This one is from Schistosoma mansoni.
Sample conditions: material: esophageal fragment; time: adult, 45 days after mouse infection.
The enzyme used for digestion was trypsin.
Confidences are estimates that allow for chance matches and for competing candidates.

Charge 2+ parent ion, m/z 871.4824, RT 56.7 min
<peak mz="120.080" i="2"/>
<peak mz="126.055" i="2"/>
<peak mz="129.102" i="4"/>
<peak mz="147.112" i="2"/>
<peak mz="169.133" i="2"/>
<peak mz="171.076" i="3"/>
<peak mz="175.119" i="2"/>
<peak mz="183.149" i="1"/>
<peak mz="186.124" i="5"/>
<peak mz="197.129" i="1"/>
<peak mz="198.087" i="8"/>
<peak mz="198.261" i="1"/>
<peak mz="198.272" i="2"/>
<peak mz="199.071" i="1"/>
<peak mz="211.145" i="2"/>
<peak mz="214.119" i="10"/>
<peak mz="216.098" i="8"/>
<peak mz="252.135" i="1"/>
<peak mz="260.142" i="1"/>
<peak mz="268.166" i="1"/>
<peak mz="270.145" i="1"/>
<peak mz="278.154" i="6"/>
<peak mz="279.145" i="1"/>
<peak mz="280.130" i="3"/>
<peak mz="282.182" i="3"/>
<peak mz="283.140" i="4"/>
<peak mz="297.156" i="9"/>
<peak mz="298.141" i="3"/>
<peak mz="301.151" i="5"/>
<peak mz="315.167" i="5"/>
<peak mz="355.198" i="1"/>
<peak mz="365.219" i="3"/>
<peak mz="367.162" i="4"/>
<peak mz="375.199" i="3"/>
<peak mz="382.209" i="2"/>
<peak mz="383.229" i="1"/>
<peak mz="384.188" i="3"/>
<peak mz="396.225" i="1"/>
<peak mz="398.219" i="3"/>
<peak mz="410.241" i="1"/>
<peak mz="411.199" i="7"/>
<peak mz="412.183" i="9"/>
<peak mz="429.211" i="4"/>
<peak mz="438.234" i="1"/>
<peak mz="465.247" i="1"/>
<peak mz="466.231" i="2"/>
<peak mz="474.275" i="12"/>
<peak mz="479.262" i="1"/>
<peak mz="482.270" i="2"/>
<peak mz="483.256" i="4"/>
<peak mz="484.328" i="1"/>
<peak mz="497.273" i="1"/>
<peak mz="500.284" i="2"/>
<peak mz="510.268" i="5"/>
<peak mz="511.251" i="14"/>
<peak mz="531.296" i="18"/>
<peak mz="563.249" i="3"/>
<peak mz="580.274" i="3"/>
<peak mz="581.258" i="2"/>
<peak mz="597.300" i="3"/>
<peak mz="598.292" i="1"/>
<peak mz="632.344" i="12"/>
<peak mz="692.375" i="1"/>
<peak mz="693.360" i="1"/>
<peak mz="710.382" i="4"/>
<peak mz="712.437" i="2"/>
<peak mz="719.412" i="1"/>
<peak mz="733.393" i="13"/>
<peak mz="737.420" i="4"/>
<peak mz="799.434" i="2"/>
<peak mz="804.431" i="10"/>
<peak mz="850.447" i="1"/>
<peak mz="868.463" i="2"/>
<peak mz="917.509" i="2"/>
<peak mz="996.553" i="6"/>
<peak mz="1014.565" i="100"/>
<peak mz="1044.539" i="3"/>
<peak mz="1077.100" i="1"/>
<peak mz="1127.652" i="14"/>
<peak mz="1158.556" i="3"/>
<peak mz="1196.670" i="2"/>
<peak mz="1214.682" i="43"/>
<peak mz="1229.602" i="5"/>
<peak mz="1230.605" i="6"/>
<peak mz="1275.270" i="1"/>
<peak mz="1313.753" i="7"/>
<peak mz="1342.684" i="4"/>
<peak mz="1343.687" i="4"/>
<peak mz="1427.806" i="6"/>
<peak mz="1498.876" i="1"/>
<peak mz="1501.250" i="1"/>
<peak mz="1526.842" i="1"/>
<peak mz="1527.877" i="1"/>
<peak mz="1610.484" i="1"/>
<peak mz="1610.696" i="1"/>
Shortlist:
* QSVNVSLPLATTGPVMK, 99%
Mods: none | Molecular formula: C76H132N20O24S | Monoisotopic mass: 1740.9444 Da | Precursor mass error: +3.4 ppm | Explained intensity: 76% | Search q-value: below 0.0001 | Protein match: AP complex subunit beta (A0A3Q0KED0) | Protein's organism: Schistosoma mansoni | Precursor neutral mass: 1740.950 Da | Order not shown by the fragments: Q1-S2, P14-V15
Assigned peaks:
y1 +K 147.112
y2 +M 278.154
y4 +PV 474.275
y5 +G 531.296
y6 +T 632.344
y7 +T 733.393
y8 +A 804.431
y9 +L 917.509
y10 +P 1014.565
y11 +L 1127.652
y12 +S 1214.682
y13 +V 1313.753
y14 +N 1427.806
b2 +QS 216.098
b3 +V 315.167
b4 +N 429.211
y1-H2O 129.102
y2-H2O 260.142
y10-H2O 996.553
y12-H2O 1196.670
b2-H2O 198.087
b2-NH3 199.071
b3-H2O 297.156
b3-NH3 298.141
b4-H2O 411.199
b4-NH3 412.183
b5-H2O 510.268
b5-NH3 511.251
b6-H2O 597.300
b7-H2O 710.382
int(PV-CO) 169.133
int(LP-CO) 183.149
int(VN-CO) 186.124
int(PV) 197.129
int(LP) 211.145
int(VN) 214.119
int(PLA) 282.182
int(SVN-H2O) 283.140
int(SVN) 301.151
int(TGPV) 355.198
int(PLAT) 383.229